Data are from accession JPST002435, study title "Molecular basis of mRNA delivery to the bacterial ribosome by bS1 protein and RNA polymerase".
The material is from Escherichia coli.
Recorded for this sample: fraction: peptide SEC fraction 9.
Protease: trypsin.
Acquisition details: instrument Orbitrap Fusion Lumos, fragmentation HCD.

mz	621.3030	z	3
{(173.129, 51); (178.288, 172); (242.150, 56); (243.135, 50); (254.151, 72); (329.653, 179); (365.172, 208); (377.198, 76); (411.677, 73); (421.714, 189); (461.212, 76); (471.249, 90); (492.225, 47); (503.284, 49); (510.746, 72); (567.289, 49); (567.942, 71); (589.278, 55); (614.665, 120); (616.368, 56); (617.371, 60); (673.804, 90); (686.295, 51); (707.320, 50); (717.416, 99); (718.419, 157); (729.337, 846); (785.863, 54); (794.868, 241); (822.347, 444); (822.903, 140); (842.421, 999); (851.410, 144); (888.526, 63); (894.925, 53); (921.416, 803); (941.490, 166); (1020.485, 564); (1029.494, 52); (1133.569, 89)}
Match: KGEMNFDVVIAS[Dehydrated]PDAMR (high)
Modifications: dehydration on S12 | Calculated monoisotopic mass: 1860.8862 Da | Precursor error: +0.5 ppm | Share of listed intensity explained: 74% | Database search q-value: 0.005 | Protein match: Large ribosomal subunit protein uL1 (rplA, P0A7L2) | Protein's organism: Escherichia coli | Order taken from the database: K1-F6, A15-R17
Annotation:
{(173.129, 51) unassigned; (178.288, 172) unassigned; (242.150, 56) unassigned; (243.135, 50) unassigned; (254.151, 72) internal IAS[Dehydrated]; (329.653, 179) y6(2+); (365.172, 208) y7(2+); (377.198, 76) y3; (411.677, 73) b7(2+); (421.714, 189) y8(2+); (461.212, 76) b8(2+); (471.249, 90) y9(2+); (492.225, 47) y4; (503.284, 49) unassigned; (510.746, 72) b9(2+); (567.289, 49) b10(2+); (567.942, 71) unassigned; (589.278, 55) y5; (614.665, 120) unassigned; (616.368, 56) unassigned; (617.371, 60) unassigned; (673.804, 90) unassigned; (686.295, 51) unassigned; (707.320, 50) b6; (717.416, 99) unassigned; (718.419, 157) unassigned; (729.337, 846) y7; (785.863, 54) unassigned; (794.868, 241) unassigned; (822.347, 444) b7; (822.903, 140) unassigned; (842.421, 999) y8; (851.410, 144) unassigned; (888.526, 63) unassigned; (894.925, 53) unassigned; (921.416, 803) b8; (941.490, 166) y9; (1020.485, 564) b9; (1029.494, 52) unassigned; (1133.569, 89) b10}